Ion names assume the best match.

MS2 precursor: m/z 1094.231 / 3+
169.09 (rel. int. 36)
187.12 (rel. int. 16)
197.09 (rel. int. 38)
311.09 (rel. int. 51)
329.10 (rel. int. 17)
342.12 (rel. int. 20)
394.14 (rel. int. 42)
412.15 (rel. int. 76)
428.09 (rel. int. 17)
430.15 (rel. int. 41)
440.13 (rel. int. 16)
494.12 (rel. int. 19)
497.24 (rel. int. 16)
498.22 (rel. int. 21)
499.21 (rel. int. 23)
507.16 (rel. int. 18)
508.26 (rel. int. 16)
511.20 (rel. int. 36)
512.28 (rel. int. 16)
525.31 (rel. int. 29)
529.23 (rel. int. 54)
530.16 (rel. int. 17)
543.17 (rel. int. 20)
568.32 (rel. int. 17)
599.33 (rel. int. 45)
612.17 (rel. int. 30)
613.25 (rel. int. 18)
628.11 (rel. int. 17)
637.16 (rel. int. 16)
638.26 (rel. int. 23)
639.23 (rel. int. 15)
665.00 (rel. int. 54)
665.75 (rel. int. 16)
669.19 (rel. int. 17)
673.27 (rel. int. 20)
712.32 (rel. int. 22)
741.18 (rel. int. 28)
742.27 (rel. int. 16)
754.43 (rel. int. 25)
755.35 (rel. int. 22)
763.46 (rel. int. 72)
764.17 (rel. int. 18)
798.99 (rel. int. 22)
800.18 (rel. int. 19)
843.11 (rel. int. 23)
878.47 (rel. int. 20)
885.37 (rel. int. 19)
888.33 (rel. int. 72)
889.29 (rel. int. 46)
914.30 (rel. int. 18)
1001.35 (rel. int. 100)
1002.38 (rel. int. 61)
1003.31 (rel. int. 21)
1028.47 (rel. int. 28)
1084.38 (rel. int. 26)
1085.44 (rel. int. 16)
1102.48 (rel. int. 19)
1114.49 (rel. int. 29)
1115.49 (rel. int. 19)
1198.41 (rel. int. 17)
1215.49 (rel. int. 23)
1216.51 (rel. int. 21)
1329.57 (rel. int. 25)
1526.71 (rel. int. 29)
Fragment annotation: y_4 at 498.22; y_5 +N at 612.17; y_6 +E at 741.18; y_7 +F at 888.33; y_8 +I at 1001.35; y_9 +I at 1114.49; y_11 +NT at 1329.57; y_13++ +PV at 763.46; y_14++ +A at 798.99; b_5 at 430.15; b_6 +V at 529.23; b_8 +GS at 673.27; b_11 +GPS at 914.30; b_13 +TS at 1102.48; b_19++ at 843.11; b_20++ +A at 878.47; y_3-NH3 at 394.14; b_5-H2O at 412.15; b_6-H2O at 511.20; b_7-H2O at 568.32; b_9-H2O or b_16-H2O++ at 712.32; b_13-H2O or b_24++ at 1084.38; y_10 or b_14 at 1215.49; b_6-H2O iso1 at 512.28; b_6 iso1 at 530.16; y_6 iso1 at 742.27; y_7 iso1 at 889.29; y_8 iso1 at 1002.38; y_9 iso1 at 1115.49
Top candidate: TSLGAVGSGPSTSLLLDAGAPVNTIIFENSTYK, very likely, 90%
Modifications: none
Monoisotopic mass: 3279.6875 Da
Matched intensity: 56%
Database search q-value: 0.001
Neutral mass: 3279.671 Da

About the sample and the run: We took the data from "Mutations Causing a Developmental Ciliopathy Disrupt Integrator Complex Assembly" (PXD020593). The study covers Drosophila melanogaster and Homo sapiens. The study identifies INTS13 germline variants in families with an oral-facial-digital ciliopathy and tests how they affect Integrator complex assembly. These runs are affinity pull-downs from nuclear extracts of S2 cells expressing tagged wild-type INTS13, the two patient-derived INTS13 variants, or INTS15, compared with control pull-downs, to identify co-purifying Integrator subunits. For digestion, trypsin was used. Measurements were performed with Orbitrap Fusion as the instrument. MS2 resolution: low (0.5 m/z tolerance).